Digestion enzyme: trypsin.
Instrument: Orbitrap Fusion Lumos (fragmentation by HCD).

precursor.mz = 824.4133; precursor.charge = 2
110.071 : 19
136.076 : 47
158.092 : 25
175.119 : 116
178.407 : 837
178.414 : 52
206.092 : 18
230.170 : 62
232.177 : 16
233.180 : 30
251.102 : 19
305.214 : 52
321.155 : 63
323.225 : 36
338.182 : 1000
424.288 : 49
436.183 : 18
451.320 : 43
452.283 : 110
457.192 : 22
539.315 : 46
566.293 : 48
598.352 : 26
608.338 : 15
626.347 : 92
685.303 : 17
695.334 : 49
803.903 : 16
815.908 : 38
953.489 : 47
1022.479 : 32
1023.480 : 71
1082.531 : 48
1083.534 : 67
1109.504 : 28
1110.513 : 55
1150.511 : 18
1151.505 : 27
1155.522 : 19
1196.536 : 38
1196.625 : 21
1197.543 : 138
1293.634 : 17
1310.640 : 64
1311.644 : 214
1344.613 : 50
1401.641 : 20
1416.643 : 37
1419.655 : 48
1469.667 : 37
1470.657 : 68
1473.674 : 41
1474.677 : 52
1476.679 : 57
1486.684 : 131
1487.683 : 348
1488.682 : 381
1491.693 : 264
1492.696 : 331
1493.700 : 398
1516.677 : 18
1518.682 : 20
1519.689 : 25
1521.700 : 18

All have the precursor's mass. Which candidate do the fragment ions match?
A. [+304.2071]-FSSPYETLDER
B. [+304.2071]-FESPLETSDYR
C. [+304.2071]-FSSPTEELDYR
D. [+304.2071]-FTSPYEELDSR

C = [+304.2071]-FSSPTEELDYR.

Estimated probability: 0.99
Ion assignments:
175.119 y(1)+
338.182 y(2)+
566.293 y(4)+
695.334 y(5)+
1022.479 y(8)+
1109.504 y(9)+
1196.536 y(10)+
452.283 b(1)+
539.315 b(2)+
626.347 b(3)+
953.489 b(6)+
1082.531 b(7)+
1310.640 b(9)+
158.092 y(1)-NH3+
321.155 y(2)-NH3+
436.183 y(3)-NH3+
608.338 b(3)-H2O+
424.288 a(1)+
598.352 a(3)+
457.192 PTEE internal
685.303 PTEELD internal
136.076 immonium Y
305.214 cleaved tag